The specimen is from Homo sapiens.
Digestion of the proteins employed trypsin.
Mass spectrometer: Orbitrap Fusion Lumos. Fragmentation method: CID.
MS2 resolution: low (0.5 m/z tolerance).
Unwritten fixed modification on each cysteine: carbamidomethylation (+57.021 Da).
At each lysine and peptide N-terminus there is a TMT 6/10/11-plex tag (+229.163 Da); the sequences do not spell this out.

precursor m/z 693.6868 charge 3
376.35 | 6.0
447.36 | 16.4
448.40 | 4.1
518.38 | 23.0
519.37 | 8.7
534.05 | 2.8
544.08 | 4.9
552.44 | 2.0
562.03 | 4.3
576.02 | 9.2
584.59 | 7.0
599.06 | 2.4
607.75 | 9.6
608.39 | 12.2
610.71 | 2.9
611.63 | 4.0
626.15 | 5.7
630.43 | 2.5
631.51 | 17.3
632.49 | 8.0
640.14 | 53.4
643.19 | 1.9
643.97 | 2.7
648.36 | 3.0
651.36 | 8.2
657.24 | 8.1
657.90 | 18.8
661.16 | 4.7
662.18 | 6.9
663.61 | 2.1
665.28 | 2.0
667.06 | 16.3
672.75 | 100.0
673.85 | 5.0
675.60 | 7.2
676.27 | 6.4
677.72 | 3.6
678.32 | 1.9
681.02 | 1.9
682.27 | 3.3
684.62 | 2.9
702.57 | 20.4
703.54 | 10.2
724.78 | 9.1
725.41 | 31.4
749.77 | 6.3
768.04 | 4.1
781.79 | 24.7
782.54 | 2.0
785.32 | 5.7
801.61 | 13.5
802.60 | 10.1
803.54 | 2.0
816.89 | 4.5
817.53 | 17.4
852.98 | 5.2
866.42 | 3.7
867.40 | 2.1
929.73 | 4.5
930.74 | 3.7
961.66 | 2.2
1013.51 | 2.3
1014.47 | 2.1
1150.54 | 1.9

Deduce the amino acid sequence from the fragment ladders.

The uncharged mass of the precursor at m/z 693.6868 (3+) is 2078.039 Da.

Here is the y series, read from the C-terminus and starting from water plus a proton (19.018):
y1 376.35: +357.33 = K(+229.16)
y2 447.36: +71.01 = A
y3 518.38: +71.02 = A
y4 631.51: +113.13 = L/I
y5 702.57: +71.06 = A
y6 801.61: +99.04 = V
y7 929.73: +128.12 = Q
Intact peptide (MH+) less the final y ion: 1149.32 = residues not identified by this step

b ladder (N-terminus first), start = proton (1.007):
b(n) 608.39: +607.38 = residues not identified by this step
b(n) 866.42: +258.03 = a mass that would fit E + E
b(n) 1013.51: +147.09 = a mass that would fit F, or M(+15.99)
b(n) 1150.54: +137.03 = H

That gives [gap 607.38][gap 258.03][gap 147.09]HQVALAAK; these steps do not settle the rest. Read L as L or I.

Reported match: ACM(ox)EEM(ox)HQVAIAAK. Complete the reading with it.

607.38 = (tmt)-AC(cam)M(ox) (calculated 607.266)
258.03 = EE (calculated 258.085)
147.09 = M(ox) (calculated 147.035)
Calculated mass 2078.036 Da; observed 2078.039 Da.

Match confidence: 99%
Marked peaks: b8²⁺ at 640.14; b11²⁺ at 781.79; y3 at 518.38; y5 at 702.57; y4 at 631.51; y2 at 447.36; y6 at 801.61; b3 at 608.39; y5 isotope at 703.54; y9²⁺ at 607.75; b7²⁺ at 576.02; b10²⁺ at 724.78; y3 isotope at 519.37; y4 isotope at 632.49; y1 at 376.35; b12²⁺ at 816.89; y7 at 929.73; y2 isotope at 448.40; b5 at 866.42; y8²⁺ at 534.05; b6 at 1013.51; b5 isotope at 867.40; b7 at 1150.54